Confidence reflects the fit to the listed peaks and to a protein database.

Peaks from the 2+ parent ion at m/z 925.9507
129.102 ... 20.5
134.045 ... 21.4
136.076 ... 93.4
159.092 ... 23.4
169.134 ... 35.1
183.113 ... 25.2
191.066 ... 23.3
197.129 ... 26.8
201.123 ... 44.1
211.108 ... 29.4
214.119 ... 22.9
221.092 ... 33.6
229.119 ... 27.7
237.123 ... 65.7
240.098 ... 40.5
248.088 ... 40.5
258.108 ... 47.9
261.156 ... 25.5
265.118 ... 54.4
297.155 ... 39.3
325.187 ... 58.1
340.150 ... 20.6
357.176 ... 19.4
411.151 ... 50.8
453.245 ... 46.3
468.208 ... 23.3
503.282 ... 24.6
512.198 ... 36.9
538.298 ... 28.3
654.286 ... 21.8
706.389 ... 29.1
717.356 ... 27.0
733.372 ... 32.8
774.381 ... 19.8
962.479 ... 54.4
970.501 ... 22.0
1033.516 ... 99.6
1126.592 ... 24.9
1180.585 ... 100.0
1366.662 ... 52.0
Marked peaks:
134.05 → y1
136.08 → immonium Y
191.07 → y2
237.12 → a2
248.09 → y3
265.12 → b2
325.19 → int(PVQ)
411.15 → y4
453.25 → int(PVQQ)
512.20 → y5
717.36 → b6
774.38 → b7
970.50 → b9
1126.59 → b11
Likeliest peptide: YTPVQQGPVGVNVTYGGD
Confidence in the match: 99%
Lower-ranked matches: none
Mods: none
Molecular formula: C82H123N21O28
Mass error: +1.2 ppm
Protein: Filamin-A (FLNA, P21333)
Protein positions: 937-954
Organism: Homo sapiens

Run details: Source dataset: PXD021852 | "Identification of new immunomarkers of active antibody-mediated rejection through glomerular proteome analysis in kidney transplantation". The sample under study is from Homo sapiens. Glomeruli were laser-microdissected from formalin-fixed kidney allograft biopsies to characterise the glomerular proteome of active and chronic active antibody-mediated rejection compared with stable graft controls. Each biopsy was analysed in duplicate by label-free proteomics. Cleavage enzyme: trypsin. Instrument | Orbitrap Fusion Lumos.